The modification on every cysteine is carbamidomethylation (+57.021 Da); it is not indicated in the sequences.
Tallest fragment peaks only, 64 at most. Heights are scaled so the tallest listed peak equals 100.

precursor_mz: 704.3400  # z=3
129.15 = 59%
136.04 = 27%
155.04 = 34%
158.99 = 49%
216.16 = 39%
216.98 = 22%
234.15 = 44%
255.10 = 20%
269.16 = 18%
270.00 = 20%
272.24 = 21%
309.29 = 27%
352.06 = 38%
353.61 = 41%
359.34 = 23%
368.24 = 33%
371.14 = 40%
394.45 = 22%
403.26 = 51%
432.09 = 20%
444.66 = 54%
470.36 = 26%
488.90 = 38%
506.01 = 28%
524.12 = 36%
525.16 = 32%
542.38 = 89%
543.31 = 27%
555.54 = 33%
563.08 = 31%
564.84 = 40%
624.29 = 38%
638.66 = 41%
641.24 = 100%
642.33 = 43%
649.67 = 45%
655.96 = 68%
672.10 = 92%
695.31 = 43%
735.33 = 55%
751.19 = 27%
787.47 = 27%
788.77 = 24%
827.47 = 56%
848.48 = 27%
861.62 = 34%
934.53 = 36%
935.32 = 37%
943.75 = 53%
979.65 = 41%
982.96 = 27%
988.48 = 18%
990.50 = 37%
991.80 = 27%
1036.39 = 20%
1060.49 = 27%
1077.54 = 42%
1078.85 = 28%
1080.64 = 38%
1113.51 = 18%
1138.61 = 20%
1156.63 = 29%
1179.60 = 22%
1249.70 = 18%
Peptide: GAPGNTINHATSYWVGNHSK - confident
Error: +0.1 ppm
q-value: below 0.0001
Residues whose order the peaks leave open: G1-A2, G4-I7, N8-H9, A10-T11, G16-N17, S19-K20
Interpreted peaks:
129.15  b(2) or y(1)-H2O
136.04  imm. Y
158.99  imm. W
234.15  y(2)
255.10  a(4)
371.14  y(3)
432.09  b(9)++
470.36  a(6)
542.38  y(5)
543.31  y(5) isotope
641.24  y(6)
642.33  y(6) isotope
751.19  y(13)++
827.47  y(7)
943.75  y(17)++
982.96  b(19)++ or y(18)-H2O++
990.50  y(8)
991.80  y(18)++
1060.49  y(9)-NH3
1077.54  y(9)
1249.70  y(11)

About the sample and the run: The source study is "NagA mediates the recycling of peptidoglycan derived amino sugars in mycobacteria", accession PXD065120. Source species: Mycolicibacterium smegmatis. The sample: material: whole cells; medium: Middlebrook 7H9; time: mid-exponential phase (OD600 0.8); genotype: nagA deletion mutant. The peptides result from digestion with trypsin. Acquired on Orbitrap Fusion. MS2 resolution: low (0.5 m/z tolerance).